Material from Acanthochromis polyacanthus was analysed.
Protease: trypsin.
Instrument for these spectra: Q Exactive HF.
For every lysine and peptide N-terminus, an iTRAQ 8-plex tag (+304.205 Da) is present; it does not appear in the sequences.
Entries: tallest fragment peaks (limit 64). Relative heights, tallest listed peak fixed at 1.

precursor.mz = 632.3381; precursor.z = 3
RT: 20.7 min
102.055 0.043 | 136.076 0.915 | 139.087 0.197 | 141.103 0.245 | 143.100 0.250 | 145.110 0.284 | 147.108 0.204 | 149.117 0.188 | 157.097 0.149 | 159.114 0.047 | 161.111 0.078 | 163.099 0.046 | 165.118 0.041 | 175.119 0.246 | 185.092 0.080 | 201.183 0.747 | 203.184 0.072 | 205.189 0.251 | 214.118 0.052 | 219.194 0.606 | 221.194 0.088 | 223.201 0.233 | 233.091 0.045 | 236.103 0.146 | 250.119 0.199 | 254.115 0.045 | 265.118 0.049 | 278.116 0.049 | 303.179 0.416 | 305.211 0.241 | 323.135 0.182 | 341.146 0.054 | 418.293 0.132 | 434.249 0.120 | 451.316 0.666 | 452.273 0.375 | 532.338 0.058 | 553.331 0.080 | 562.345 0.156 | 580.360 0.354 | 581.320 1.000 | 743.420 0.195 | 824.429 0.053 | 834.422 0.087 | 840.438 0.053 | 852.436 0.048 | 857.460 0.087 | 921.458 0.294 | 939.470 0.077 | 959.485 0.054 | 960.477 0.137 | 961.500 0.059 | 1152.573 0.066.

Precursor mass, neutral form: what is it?
1893.992 Da, found by subtracting 1.00728 from the m/z and multiplying the difference by 3.

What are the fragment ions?
451.316: y1 +K
580.360: y2 +E
743.420: y3 +Y
857.460: y4 +N
452.273: b1 +F
581.320: b2 +E
852.436: b5 +PSS
939.470: b6 +S
1152.573: b8 +VN
562.345: y2-H2O
840.438: y4-NH3
834.422: b5-H2O
921.458: b6-H2O
553.331: a2
157.097: PS-CO internal
185.092: PS internal
214.118: VN internal
102.055: imm. E
136.076: imm. Y
305.211: cleaved tag

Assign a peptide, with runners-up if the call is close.
FEPSSSVNYEK
Match confidence: very strong, 99%

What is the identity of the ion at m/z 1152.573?
Ion: b8. m/z: 1152.573. Corresponds to the first 8 residues (FEPSSSVN), charge 1+.